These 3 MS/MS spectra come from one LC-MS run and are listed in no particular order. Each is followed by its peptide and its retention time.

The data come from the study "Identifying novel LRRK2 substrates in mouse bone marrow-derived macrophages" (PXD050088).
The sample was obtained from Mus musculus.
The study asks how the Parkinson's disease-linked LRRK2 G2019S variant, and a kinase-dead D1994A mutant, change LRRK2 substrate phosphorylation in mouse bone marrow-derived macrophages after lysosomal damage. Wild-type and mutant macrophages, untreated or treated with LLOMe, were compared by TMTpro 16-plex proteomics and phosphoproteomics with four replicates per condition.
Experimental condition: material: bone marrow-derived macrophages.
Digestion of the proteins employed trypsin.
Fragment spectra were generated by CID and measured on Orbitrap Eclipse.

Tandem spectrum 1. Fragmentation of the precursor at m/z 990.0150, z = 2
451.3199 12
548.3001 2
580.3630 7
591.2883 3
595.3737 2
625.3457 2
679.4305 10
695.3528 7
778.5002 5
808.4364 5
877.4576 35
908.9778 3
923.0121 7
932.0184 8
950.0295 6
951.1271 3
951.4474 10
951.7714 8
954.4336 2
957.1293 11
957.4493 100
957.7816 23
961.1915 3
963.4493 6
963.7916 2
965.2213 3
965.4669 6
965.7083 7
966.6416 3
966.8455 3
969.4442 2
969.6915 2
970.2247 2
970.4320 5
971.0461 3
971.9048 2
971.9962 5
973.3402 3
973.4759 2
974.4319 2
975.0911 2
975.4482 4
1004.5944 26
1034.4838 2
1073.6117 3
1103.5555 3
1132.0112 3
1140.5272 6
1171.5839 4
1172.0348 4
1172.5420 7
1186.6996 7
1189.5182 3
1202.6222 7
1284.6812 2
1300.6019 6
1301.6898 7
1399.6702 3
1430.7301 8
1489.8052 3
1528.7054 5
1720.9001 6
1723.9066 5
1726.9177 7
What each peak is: 451.32 (y1 +K[+304.2071]); 580.36 (y2 +E); 679.43 (y3 +V); 778.50 (y4 +V); 1004.59 (y6 +PE); 1171.58 (y7 +S[+79.9663]); 1284.68 (y8 +L); 695.35 (b4); 808.44 (b5 +L); 1300.60 (b9); 1399.67 (b10 +V); 1528.71 (b11 +E); 1073.61 (y7-H3PO4); 1186.70 (y8-H3PO4); 1489.81 (y11-H3PO4); 548.30 (b3-H2O); 877.46 (b6-H3PO4); 1103.56 (b8-H3PO4); 1202.62 (b9-H3PO4); 1301.69 (b10-H3PO4); 1430.73 (b11-H3PO4)
Best match: [+304.2071]-SSSELS[+79.9663]PEVVEK[+304.2071]
Chance of being right: 99%
Other candidates: nothing close
RT (min): 82.7

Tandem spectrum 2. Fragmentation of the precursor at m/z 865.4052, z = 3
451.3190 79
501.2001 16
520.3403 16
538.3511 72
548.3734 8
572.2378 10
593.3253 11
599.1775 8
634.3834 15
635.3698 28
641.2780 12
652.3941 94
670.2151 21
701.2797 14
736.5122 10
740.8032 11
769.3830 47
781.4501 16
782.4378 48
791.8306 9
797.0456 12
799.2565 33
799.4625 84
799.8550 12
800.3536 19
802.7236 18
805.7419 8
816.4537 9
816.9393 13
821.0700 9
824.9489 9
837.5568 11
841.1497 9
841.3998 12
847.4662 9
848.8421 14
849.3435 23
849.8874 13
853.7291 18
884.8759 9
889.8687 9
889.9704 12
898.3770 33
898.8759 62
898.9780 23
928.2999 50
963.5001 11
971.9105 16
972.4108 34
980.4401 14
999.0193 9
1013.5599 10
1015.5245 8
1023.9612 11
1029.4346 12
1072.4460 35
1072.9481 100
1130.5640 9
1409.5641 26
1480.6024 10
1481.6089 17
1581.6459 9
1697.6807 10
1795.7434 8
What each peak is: 451.32 (y1 +K[+304.2071]); 538.35 (y2 +S); 652.39 (y3 +N); 799.46 (y4 +F); 1013.56 (y6 +DV); 593.33 (y8^2+ +AT); 599.18 (b4); 670.22 (b5 +A); 799.26 (b6 +E); 928.30 (b7 +E); 1409.56 (b11); 1480.60 (b12 +A); 740.80 (b12^2+); 1581.65 (b13 +T); 848.84 (b14^2+ +D); 1795.74 (b15 +V); 898.38 (b15^2+); 971.91 (b16^2+ +F); 1072.45 (b18^2+ +NS); 520.34 (y2-H2O); 634.38 (y3-H2O); 635.37 (y3-NH3); 781.45 (y4-H2O); 782.44 (y4-NH3); 824.95 (y12-H2O^2+); 889.97 (y13-NH3^2+); 501.20 (b4-H3PO4); 572.24 (b5-H3PO4); 701.28 (b6-H3PO4); 799.86 (b14-H3PO4^2+); 889.87 (b15-NH3^2+); 800.35 (b14-H3PO4^2+ 13C); 849.34 (b14^2+ 13C); 898.88 (b15^2+ 13C); 972.41 (b16^2+ 13C); 1481.61 (b12 13C)
Best match: [+42.0106]-M[+15.9949]LS[+79.9663]EAEEPREVATDVFNSK[+304.2071]
Chance of being right: 99%
Other candidates: nothing close
RT (min): 124.3

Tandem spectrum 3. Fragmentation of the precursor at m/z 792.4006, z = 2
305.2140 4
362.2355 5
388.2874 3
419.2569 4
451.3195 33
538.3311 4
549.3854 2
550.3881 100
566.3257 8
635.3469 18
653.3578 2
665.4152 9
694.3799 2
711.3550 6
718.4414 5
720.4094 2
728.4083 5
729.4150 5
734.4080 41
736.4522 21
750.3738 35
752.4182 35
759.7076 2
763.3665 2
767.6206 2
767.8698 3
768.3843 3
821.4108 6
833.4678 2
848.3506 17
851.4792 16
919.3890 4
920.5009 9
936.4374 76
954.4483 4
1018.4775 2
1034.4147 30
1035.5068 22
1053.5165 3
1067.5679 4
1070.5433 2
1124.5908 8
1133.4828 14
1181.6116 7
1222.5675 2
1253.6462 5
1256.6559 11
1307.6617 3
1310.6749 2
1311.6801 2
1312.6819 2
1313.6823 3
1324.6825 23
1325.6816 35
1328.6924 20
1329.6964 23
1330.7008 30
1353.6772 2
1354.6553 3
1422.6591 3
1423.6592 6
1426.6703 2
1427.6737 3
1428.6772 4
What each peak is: 451.32 (y1 +K[+304.2071]); 550.39 (y2 +V); 665.42 (y3 +D); 736.45 (y4 +A); 851.48 (y5 +D); 1018.48 (y6 +S[+79.9663]); 1222.57 (y8 +GF); 362.24 (b1 +[+304.2071]-G); 419.26 (b2 +G); 566.33 (b3 +F); 848.35 (b5 +S[+79.9663]D); 919.39 (b6 +A); 1034.41 (b7 +D); 1133.48 (b8 +V); 718.44 (y4-H2O); 833.47 (y5-H2O); 920.50 (y6-H3PO4); 1067.57 (y7-H3PO4); 1124.59 (y8-H3PO4); 635.35 (b4-H3PO4); 750.37 (b5-H3PO4); 821.41 (b6-H3PO4); 936.44 (b7-H3PO4); 1035.51 (b8-H3PO4); 538.33 (a3); 305.21 (whole tag)
Best match: [+304.2071]-GGFS[+79.9663]DADVK[+304.2071]
Chance of being right: 99%
Other candidates: nothing close
RT (min): 76.6